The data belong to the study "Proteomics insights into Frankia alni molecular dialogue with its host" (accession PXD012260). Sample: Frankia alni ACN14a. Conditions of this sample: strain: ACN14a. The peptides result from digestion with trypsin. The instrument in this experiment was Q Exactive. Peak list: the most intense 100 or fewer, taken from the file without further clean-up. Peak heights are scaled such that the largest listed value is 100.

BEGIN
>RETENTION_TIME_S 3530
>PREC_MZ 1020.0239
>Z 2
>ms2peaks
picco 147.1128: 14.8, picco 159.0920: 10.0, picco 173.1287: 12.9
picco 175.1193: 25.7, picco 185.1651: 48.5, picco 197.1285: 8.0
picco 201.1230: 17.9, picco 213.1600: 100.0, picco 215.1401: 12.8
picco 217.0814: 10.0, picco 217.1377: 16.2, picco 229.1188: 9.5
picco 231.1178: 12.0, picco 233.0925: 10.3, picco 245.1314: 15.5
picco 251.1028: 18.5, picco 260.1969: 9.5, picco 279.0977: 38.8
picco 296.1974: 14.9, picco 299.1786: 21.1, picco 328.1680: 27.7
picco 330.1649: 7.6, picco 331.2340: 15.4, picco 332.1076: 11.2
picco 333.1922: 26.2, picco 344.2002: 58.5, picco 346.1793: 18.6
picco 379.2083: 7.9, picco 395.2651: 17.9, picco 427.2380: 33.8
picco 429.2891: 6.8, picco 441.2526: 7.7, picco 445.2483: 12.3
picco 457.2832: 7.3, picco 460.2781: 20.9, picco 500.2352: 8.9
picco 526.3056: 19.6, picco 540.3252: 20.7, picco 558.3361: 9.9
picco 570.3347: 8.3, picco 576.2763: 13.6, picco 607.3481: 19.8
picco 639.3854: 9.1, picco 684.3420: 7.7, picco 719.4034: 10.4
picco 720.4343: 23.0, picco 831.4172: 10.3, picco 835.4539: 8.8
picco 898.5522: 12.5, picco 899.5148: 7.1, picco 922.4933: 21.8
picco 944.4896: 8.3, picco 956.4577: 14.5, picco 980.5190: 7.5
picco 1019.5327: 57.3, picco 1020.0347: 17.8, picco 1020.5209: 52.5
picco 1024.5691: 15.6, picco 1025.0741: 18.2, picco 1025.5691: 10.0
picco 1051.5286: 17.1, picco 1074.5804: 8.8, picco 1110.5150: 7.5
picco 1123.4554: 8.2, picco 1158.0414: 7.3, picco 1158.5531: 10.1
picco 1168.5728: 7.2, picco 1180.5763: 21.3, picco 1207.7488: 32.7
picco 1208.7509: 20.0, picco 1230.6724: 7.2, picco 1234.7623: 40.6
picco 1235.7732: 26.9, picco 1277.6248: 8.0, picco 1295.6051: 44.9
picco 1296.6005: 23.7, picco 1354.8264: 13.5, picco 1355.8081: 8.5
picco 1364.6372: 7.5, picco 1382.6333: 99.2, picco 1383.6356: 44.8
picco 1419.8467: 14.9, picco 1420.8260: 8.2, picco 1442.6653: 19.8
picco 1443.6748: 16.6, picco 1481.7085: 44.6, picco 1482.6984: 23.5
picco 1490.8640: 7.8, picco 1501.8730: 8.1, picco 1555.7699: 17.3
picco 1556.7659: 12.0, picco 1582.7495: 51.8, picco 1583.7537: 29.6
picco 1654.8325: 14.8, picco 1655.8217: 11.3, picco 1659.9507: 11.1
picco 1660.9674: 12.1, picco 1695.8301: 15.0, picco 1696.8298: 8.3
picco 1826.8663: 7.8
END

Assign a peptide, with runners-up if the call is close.
IVMLTVSDEESDLFEAIK (90%)

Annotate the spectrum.
y1 147.1128; int(TV-CO) 173.1287; a2 185.1651; int(LT-H2O) 197.1285; int(TV) 201.1230; b2 213.1600; int(LT) 215.1401; int(ES) 217.0814; int(ML-CO) 217.1377; int(DL) 229.1188; int(VM) 231.1178; int(ML) 245.1314; y2 260.1969; int(MLT-H2O) 328.1680; y3 331.2340; int(SDE) 332.1076; b3 344.2002; int(MLT) 346.1793; a4 429.2891; int(VMLT) 445.2483; b4 457.2832; y4 460.2781; b5-H2O 540.3252; b5 558.3361; y5 607.3481; b6-H2O 639.3854; y6 720.4343; y7 835.4539; y8 922.4933; y9 1051.5286; y10 1180.5763; y11 1295.6051; y11 isotope 1296.6005; y12-H2O 1364.6372; y12 1382.6333; y12 isotope 1383.6356; y13 1481.7085; y14 1582.7495; y14 isotope 1583.7537; y15 1695.8301; y15 isotope 1696.8298; y16 1826.8663

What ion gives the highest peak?
Identity of m/z 213.1600: b2 - the first 2 residues (IV), charge 1+.

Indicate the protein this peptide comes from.
Two-component system response regulator (FRAAL1751, Q0RPX6), residues 73 to 90.

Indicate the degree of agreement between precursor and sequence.
Calc. m/z 1020.0163, error +7.5 ppm.